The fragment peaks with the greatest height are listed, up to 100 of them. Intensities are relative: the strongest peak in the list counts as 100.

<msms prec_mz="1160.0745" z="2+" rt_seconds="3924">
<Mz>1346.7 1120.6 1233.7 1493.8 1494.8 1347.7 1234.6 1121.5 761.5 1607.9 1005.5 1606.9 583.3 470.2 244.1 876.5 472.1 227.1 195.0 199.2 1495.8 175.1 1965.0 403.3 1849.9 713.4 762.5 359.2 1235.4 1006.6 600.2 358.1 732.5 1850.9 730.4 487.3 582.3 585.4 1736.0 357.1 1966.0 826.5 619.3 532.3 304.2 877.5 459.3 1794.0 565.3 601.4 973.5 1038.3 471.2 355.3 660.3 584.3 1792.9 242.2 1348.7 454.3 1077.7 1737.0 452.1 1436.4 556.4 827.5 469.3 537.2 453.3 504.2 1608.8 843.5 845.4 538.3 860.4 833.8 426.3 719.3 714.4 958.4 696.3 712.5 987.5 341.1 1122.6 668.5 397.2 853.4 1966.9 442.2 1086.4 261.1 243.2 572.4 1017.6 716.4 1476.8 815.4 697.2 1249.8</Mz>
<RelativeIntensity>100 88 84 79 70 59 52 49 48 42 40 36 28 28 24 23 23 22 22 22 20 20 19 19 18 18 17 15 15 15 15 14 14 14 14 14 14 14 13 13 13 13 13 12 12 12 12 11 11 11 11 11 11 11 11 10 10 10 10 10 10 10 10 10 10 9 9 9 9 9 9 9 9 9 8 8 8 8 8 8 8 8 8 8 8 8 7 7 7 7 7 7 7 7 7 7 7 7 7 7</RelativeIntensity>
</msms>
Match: ILQDGGELFLLDEDTQEVER (high)
Modifications: none
Molecular formula: C100H159N25O38
Monoisotopic mass: 2318.1278 Da
Precursor mass error: +2.9 ppm
Share of listed intensity explained: 65%
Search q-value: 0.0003
Protein match: Uncharacterized protein (Tb09.160.0470, Q38FZ3)
Position in protein: 596-615
Neutral mass: 2318.134 Da
Fragment matches: 175.1 -> y1+ | 304.2 -> y2+ | 403.3 -> y3+ | 532.3 -> y4+ | 660.3 -> y5+ | 761.5 -> y6+ | 876.5 -> y7+ | 1005.5 -> y8+ | 1120.6 -> y9+ | 1233.7 -> y10+ | 1346.7 -> y11+ | 1493.8 -> y12+ | 1606.9 -> y13+ | 1736.0 -> y14+ | 1792.9 -> y15+ | 1849.9 -> y16+ | 1965.0 -> y17+ | 227.1 -> b2+ | 355.3 -> b3+ | 470.2 -> b4+ | 713.4 -> b7+ | 826.5 -> b8+ | 973.5 -> b9+ | 987.5 -> y8-H2O+ | 1476.8 -> y12-NH3+ | 696.3 -> b7-NH3+ | 199.2 -> a2+ | 442.2 -> a4+ | 556.4 -> a6+ | 471.2 -> b4+ iso1 | 714.4 -> b7+ iso1 | 762.5 -> y6+ iso1 | 877.5 -> y7+ iso1 | 1006.6 -> y8+ iso1 | 1121.5 -> y9+ iso1 | 1234.6 -> y10+ iso1 | 1347.7 -> y11+ iso1 | 1494.8 -> y12+ iso1 | 1607.9 -> y13+ iso1 | 1737.0 -> y14+ iso1 | 1794.0 -> y15+ iso1 | 1850.9 -> y16+ iso1 | 1966.0 -> y17+ iso1

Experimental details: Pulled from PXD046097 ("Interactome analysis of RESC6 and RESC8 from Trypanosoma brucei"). The sample was sourced from Trypanosoma brucei. Recorded for this sample: strain: procyclic form 29-13; material: mitochondrial extract; extract: streptavidin pulldown of biotinylated proteins; genotype: RESC6-TurboID, RESC14 RNAi. Digested with trypsin. Acquired on Orbitrap Fusion Lumos with HCD. The fragment scans are low resolution (about ±0.5 m/z).